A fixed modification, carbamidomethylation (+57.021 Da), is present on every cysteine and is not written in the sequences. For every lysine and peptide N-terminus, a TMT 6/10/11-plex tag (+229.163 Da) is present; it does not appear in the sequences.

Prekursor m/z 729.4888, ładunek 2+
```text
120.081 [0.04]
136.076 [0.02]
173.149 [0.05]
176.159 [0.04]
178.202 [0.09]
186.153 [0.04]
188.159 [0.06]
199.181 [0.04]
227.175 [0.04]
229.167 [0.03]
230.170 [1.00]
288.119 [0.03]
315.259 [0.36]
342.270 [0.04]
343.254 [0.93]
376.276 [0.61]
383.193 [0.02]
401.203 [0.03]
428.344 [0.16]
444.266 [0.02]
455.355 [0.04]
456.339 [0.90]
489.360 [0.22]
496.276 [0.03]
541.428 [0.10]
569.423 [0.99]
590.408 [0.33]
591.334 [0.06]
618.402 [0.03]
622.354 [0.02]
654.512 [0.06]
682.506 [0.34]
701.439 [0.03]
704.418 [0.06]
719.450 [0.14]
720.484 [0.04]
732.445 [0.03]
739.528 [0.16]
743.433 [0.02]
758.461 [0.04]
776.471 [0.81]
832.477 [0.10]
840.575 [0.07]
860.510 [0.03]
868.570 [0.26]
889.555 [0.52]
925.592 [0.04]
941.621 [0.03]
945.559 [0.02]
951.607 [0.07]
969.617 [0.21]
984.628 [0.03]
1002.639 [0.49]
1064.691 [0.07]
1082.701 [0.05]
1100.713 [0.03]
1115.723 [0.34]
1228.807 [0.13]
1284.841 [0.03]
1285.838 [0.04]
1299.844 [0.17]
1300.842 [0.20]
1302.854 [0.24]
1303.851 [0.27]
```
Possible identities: {"LILIGETIK": 0.99}
Modified residues: only the fixed ones
Chemical formula: C63[13C]8H126N12[15N]2O17
Theoretical neutral mass: 1456.9634 Da
Precursor error: -0.3 ppm
Bond coverage: 8 of 8
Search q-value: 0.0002
Observed mass: 1456.963 Da
Stretches of unproven order: none
Fragment assignments: {"376.28": "y1", "489.36": "y2", "590.41": "y3", "719.45": "y4", "776.47": "y5", "889.56": "y6", "1002.64": "y7", "1115.72": "y8", "343.25": "b1", "456.34": "b2", "569.42": "b3", "682.51": "b4", "739.53": "b5", "868.57": "b6", "969.62": "b7", "1082.70": "b8", "701.44": "y4-H2O", "758.46": "y5-H2O", "984.63": "y7-H2O", "951.61": "b7-H2O", "1064.69": "b8-H2O", "315.26": "a1", "428.34": "a2", "541.43": "a3", "654.51": "a4", "840.58": "a6", "941.62": "a7", "720.48": "precursor-H2O++", "199.18": "internal-IL-CO", "227.18": "internal-IL", "288.12": "internal-GET", "401.20": "internal-IGET", "230.17": "intact tag"}

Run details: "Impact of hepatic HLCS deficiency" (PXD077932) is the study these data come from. Species: Mus musculus. Experimental condition: run type: fraction series; material: liver; genotype: Hlcs floxed; time: 24 h fasted; tmt mix: eGFP-injected control and iCre-injected Hlcs liver knockout; fraction: 12. The proteins had been digested by trypsin. Acquisition details: instrument Orbitrap Fusion Lumos, fragmentation HCD.